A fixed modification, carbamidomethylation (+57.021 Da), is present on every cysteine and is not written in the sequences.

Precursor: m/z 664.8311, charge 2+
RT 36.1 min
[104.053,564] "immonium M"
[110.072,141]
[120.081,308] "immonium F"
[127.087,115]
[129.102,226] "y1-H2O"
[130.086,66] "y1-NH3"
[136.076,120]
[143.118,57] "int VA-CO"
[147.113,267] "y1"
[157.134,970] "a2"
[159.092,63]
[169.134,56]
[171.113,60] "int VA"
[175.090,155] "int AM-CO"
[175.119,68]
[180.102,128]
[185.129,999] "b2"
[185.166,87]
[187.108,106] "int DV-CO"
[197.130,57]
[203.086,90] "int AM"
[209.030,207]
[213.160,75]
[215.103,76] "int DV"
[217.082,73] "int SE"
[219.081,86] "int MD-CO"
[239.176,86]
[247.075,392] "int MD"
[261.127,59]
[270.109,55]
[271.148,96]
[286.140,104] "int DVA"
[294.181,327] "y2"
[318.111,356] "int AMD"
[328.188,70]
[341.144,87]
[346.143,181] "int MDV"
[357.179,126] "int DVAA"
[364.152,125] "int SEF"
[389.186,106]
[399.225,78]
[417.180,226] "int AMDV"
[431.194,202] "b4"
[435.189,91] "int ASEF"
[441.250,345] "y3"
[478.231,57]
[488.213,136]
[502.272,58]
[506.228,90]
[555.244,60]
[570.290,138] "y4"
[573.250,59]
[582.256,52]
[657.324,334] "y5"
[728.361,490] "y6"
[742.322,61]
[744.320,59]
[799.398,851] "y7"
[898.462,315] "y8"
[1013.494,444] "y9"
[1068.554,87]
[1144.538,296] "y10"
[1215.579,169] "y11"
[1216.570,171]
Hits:
1. IAMDVAASEFFK | confident
Modifications: none
Molecular formula: C61H93N13O18S
Calculated monoisotopic mass: 1327.6482 Da
Mass error: -0.4 ppm
Intensity explained: 78%
Observed mass: 1327.648 Da
Residues whose order the peaks leave open: none

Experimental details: The specimen is from Trichuris suis. For digestion, trypsin was used. MS instrument: Q Exactive.